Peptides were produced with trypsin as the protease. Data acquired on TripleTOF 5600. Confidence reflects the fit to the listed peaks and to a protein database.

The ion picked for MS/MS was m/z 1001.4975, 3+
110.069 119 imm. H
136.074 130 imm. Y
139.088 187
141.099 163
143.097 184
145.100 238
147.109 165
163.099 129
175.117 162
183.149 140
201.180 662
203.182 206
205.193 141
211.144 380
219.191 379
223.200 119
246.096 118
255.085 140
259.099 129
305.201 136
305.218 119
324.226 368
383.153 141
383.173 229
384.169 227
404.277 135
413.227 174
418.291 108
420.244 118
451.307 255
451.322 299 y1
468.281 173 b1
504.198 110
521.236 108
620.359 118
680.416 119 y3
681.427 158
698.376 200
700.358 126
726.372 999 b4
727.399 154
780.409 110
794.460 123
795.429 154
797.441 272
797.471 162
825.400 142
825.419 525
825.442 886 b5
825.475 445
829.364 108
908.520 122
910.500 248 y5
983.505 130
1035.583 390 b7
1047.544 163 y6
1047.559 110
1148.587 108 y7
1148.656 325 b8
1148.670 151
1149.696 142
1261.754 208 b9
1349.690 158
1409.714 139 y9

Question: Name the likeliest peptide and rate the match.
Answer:
1) [+304.2054]-YGSNVPLLLMNSFNTHDDTQK[+304.2054] - secure

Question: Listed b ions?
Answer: b1, b4, b5, b7, b8 and b9.